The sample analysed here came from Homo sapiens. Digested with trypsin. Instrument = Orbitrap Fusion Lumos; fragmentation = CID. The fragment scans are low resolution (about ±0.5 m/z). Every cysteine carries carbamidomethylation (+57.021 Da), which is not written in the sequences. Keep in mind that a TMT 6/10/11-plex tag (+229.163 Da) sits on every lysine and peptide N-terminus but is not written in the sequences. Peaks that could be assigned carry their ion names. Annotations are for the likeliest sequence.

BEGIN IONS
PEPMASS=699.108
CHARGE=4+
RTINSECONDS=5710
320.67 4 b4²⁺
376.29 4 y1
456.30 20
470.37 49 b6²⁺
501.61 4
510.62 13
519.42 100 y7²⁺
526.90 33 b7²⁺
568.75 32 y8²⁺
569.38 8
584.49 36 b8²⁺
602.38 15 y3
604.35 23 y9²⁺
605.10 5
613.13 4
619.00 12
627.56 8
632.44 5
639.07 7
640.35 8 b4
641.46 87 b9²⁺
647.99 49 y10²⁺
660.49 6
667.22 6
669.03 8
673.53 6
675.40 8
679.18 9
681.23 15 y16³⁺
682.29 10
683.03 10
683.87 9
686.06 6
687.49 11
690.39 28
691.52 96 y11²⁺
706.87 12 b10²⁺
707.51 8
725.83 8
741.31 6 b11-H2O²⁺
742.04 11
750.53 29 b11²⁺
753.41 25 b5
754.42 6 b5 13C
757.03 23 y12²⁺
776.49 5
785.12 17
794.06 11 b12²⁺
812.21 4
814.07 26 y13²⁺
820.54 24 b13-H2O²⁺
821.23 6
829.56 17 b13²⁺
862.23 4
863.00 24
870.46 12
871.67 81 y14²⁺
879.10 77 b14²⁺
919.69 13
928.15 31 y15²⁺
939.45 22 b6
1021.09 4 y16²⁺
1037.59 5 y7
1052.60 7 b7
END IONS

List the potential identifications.
HGTDLWIDNMSSAVPNHSPEK
Match probability: 0.99

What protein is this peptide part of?
ADP-ribosylation factor GTPase-activating protein 2 (ARFGAP2, Q8N6H7), residues 129 to 149.

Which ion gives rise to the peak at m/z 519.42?
m/z 519.42 is assigned as y7²⁺, that is, the last 7 residues (PNHSPEK), charge 2+.

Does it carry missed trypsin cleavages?
Missed sites: 0.

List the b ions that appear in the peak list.
b4, b5, b6, b7, b8, b9, b10, b11, b12, b13 and b14.